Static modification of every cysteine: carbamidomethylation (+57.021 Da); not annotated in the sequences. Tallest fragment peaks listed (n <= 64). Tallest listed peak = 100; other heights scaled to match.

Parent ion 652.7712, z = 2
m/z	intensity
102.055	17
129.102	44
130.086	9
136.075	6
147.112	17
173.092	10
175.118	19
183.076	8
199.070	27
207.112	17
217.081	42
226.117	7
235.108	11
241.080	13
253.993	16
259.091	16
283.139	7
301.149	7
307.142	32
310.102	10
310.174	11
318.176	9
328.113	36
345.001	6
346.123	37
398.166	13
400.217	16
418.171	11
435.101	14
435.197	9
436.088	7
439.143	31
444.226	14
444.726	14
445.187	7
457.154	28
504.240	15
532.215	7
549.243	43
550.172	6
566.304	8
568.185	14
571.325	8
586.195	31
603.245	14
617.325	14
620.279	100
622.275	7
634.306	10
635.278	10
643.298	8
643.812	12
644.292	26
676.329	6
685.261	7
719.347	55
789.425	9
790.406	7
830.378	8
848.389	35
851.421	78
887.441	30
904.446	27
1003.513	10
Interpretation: (-17.03)-QESEEVANQCK
Confidence: confident, 99%
Modifications: cyclisation to pyroglutamate on the N-terminus; Calculated mass: 1303.5350 Da; Error: -5.5 ppm; Explained intensity: 57%; Bonds covered: 9 of 10; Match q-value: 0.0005; Order not fixed by the main ion series: Q1-E2
Explained peaks:
y5	620.279
y6	719.347
y1-H2O	129.102
y4	549.243
internal ES	217.081
internal ESE	346.123
b3	328.113
y7	848.389
y2	307.142
b4-H2O	439.143
b5	586.195
b4	457.154
internal ES-H2O	199.070
y1	147.112
immonium E	102.055
internal EE	259.091
b5-H2O	568.185
b2	241.080
y3-NH3	418.171
b3-H2O	310.102
y1-NH3	130.086
y3	435.197
y7-H2O	830.378
internal SEEV	445.187
y4-NH3	532.215
b6	685.261

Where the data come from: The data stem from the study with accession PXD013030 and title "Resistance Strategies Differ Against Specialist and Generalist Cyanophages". Experimental condition: organism: Synechococcus; treatment: cyanophage infection. The peptides result from digestion with trypsin. Instrument = Q Exactive; fragmentation = HCD.